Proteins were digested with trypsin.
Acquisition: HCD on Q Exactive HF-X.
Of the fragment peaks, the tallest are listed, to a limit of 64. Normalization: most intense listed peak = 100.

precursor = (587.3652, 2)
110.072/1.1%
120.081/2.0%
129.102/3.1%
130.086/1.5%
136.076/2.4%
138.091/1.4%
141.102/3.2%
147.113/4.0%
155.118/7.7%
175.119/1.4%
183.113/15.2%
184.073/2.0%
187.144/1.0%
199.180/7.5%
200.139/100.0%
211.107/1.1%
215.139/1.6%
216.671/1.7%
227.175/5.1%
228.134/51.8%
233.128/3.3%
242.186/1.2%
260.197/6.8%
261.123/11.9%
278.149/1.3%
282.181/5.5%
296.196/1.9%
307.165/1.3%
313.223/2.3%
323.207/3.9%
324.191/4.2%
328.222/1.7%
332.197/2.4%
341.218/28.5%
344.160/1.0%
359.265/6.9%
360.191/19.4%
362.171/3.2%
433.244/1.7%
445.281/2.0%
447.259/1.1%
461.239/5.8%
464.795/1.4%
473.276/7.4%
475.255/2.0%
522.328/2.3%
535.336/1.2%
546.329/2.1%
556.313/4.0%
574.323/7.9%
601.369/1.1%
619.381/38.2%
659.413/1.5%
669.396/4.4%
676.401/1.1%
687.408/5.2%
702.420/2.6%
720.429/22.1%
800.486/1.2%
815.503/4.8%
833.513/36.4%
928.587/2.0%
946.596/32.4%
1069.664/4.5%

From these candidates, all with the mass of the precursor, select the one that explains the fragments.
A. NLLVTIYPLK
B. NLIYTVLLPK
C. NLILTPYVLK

C, i.e. NLILTPYVLK.

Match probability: 99%
Ion assignments:
147.113: y(1)
260.197: y(2)
359.265: y(3)
522.328: y(4)
619.381: y(5)
720.429: y(6)
833.513: y(7)
946.596: y(8)
228.134: b(2)
341.218: b(3)
129.102: y(1)-H2O
130.086: y(1)-NH3
242.186: y(2)-H2O
702.420: y(6)-H2O
815.503: y(7)-H2O
928.587: y(8)-H2O
464.795: y(8)-H2O^2
211.107: b(2)-NH3
323.207: b(3)-H2O
324.191: b(3)-NH3
200.139: a(2)
313.223: a(3)
187.144: LT-CO internal
199.180: LI-CO internal
215.139: LT internal
227.175: LI internal
233.128: PY-CO internal
261.123: PY internal
328.222: ILT internal
344.160: TPY-H2O internal
360.191: PYV internal
362.171: TPY internal
461.239: TPYV internal
473.276: PYVL internal
475.255: LTPY internal
136.076: immonium Y